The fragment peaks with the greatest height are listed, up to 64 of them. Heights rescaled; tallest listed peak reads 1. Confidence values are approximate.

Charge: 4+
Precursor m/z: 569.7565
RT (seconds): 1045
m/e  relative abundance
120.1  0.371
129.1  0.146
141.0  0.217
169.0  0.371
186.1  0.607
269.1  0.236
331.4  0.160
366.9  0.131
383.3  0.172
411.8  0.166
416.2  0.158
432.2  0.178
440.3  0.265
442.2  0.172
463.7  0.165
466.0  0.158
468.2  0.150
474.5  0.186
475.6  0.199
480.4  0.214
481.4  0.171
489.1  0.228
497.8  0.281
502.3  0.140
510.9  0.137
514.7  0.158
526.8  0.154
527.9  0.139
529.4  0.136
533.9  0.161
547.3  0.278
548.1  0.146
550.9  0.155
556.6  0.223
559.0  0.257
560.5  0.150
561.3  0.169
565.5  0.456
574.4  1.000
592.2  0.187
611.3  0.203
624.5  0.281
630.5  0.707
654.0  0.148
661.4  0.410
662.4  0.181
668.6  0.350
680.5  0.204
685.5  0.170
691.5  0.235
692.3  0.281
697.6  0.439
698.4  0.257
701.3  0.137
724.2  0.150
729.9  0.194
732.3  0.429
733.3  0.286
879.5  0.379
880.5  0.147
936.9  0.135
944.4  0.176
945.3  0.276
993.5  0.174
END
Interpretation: ADSNGGGGRENNPGNFANDREK, very high, 99%
Mods: none
Elemental formula: C89H138N34O37
Theoretical neutral mass: 2274.9962 Da
Precursor error: +0.3 ppm
Matched intensity: 40%
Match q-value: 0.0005
Order not shown by the fragments: A1-D2, G5-N12, P13-G14, R20-K22
Interpreted peaks:
- imm(F), 120.1
- y1-18, 129.1
- b2-18, 169.0
- y5^2+, 331.4
- y3, 432.2
- y7^2+, 440.3
- y4, 547.3
- y10^2+, 574.4
- y18^3+, 630.5
- y5, 661.4
- y5 isotope, 662.4
- y19^3+, 668.6
- y20^3+, 697.6
- y6, 732.3
- y7, 879.5
- y7 isotope, 880.5
- y18^2+, 945.3
- y8, 993.5

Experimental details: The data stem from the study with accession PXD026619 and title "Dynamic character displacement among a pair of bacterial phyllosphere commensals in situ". The study's record names Rhizobium sp. Leaf68 and Sphingomonas sp. Leaf257. Digestion was done with trypsin. Acquired on Orbitrap Fusion with HCD. Fragment tolerance: 0.5 m/z.